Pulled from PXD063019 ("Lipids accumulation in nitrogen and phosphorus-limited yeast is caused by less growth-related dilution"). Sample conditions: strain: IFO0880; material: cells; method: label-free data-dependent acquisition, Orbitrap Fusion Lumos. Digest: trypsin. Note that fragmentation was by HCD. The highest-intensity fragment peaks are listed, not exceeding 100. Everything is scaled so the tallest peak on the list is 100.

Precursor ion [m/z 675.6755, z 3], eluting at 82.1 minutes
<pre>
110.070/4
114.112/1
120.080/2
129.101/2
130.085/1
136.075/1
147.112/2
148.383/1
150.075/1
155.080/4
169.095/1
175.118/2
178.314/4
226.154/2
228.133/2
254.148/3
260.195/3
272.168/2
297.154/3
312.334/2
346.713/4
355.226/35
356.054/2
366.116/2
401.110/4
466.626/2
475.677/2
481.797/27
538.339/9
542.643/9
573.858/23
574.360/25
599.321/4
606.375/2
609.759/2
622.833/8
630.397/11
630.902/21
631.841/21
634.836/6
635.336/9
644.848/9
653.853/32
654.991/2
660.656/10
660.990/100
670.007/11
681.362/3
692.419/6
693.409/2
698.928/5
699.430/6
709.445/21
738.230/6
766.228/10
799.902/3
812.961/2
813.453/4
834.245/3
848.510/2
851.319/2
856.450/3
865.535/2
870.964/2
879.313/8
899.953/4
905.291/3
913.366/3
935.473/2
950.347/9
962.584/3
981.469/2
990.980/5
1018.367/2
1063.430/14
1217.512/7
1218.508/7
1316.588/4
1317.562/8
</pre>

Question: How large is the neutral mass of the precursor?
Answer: 2024.005 Da, the result of (m/z minus 1.00728) times 3.

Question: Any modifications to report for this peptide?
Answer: Reportable modification: yes; N-ethylmaleimide on C1 and N-ethylmaleimide on C4.

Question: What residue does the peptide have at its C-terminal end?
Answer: Arginine [R].

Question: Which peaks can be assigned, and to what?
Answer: {"y1": 175.12, "y2": 272.17, "y6": 709.45, "y6 2+": 355.23, "y8": 865.54, "y9": 962.58, "y9 2+": 481.80, "y10 2+": 538.34, "y11 2+": 573.86, "y12 2+": 630.40, "y13 2+": 698.93, "y14 2+": 812.96, "b3": 401.11, "b5": 766.23, "b6": 879.31, "b7": 950.35, "b7 2+": 475.68, "b8": 1063.43, "b10": 1217.51, "y6-NH3": 692.42, "y6-NH3 2+": 346.71, "y8-NH3": 848.51, "a5": 738.23, "a6": 851.32, "precursor-NH3 3+": 670.01, "int. PGV": 254.15, "imm. H": 110.07, "y11 2+ iso1": 574.36, "y13 2+ iso1": 699.43, "b10 iso1": 1218.51}

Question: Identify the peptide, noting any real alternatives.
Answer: C(nem)GDC(nem)HIALPGVPALRPR (secure)

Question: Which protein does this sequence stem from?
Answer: 60S ribosomal protein l34 (FGENESH: predicted gene_1.465, A0A061AUV7, Rhodotorula toruloides), residues 44 to 60.

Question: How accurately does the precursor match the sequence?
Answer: The theoretical m/z is 675.6768, which gives an error of -1.9 ppm.

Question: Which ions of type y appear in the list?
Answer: y1, y2, y6, y8, y9, y10, y11, y12, y13 and y14.